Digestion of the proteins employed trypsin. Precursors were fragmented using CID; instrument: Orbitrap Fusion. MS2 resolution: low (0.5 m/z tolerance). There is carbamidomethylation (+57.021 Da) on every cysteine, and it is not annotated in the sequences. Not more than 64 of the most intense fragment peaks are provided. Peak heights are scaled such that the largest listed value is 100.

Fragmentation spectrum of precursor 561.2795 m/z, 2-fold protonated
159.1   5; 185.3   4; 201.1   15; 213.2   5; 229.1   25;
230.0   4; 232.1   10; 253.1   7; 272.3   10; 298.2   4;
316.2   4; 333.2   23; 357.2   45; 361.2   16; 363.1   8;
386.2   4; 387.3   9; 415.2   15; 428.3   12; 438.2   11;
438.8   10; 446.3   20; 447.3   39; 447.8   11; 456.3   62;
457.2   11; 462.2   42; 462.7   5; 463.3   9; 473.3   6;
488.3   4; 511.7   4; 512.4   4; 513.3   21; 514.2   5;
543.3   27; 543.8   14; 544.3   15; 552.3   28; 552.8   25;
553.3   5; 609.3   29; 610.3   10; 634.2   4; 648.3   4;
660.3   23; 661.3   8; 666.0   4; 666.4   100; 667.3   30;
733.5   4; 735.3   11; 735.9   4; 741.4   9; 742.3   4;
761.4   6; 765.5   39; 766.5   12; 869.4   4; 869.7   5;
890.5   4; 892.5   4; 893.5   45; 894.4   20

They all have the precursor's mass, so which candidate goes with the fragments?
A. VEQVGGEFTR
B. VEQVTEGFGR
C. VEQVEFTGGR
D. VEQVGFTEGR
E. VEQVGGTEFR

Choice D (VEQVGFTEGR).

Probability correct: 99%
Identified fragments: 232.1 (y2), 361.2 (y3), 462.2 (y4), 609.3 (y5), 666.4 (y6), 765.5 (y7), 893.5 (y8), 447.3 (y8^2), 511.7 (y9^2), 229.1 (b2), 357.2 (b3), 456.3 (b4), 513.3 (b5), 660.3 (b6), 761.4 (b7), 890.5 (b8), 648.3 (y6-H2O), 438.2 (b4-H2O), 201.1 (a2), 428.3 (a4), 733.5 (a7), 552.3 (prec-H2O^2), 457.2 (b4 iso1), 514.2 (b5 iso1), 610.3 (y5 iso1), 661.3 (b6 iso1), 667.3 (y6 iso1), 766.5 (y7 iso1), 894.4 (y8 iso1)